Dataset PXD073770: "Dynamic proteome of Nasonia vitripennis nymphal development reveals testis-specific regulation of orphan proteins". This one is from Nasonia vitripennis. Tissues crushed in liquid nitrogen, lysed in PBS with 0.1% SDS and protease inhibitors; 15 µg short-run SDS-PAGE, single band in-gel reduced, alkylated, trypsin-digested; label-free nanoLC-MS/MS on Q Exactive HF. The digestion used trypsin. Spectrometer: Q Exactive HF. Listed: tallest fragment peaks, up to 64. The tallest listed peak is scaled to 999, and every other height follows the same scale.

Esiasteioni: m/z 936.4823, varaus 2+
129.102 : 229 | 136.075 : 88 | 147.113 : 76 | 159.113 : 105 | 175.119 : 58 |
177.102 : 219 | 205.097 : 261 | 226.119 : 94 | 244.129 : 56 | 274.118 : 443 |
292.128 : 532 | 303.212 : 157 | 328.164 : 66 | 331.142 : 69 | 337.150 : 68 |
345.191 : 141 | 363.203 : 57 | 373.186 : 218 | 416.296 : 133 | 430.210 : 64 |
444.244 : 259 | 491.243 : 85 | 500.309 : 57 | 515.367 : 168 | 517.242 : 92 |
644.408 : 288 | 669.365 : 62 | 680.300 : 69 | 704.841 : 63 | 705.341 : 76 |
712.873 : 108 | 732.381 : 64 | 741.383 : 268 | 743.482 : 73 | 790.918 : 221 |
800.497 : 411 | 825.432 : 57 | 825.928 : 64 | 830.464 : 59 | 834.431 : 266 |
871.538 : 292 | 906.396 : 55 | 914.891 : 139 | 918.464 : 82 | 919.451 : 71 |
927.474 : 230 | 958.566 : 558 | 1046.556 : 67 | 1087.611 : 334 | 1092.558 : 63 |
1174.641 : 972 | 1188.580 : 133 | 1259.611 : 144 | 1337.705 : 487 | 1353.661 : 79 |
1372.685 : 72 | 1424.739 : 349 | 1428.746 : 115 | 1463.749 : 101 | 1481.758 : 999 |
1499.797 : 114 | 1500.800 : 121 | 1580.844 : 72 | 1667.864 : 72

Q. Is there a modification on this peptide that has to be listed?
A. The answer is no.

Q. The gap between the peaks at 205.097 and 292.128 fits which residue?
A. Spacing 87.031 -> serine (S), residue mass 87.032.

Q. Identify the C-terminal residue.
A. Lysine, symbol K.

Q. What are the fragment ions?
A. 147.113: y1; 303.212: y2; 416.296: y3; 515.367: y4; 644.408: y5; 743.482: y6; 800.497: y7; 871.538: y8; 958.566: y9; 1087.611: y10; 1174.641: y11; 1337.705: y12; 1424.739: y13; 712.873: y13^2+; 1481.758: y14; 741.383: y14^2+; 790.918: y15^2+; 1667.864: y16; 834.431: y16^2+; 205.097: b2; 292.128: b3; 129.102: y1-H2O; 1463.749: y14-H2O; 732.381: y14-H2O^2+; 825.432: y16-H2O^2+; 825.928: y16-NH3^2+; 274.118: b3-H2O; 373.186: b4-H2O; 430.210: b5-H2O; 517.242: b6-H2O; 680.300: b7-H2O; 177.102: a2; 927.474: precursor-H2O^2+; 226.119: internal-SVG-H2O; 244.129: internal-SVG; 136.075: imm Y

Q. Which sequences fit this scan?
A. GFSVGSYSESAGVEVIRK - 0.99

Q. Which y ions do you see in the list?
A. y1, y2, y3, y4, y5, y6, y7, y8, y9, y10, y11, y12, y13, y14, y15 and y16.

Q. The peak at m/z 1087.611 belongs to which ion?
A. The peak at m/z 1087.611 is the ion y10, which here means the last 10 residues (ESAGVEVIRK), charge 1+.

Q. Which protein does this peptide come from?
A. alanine transaminase (A0A7M7GC84), residues 177 to 194.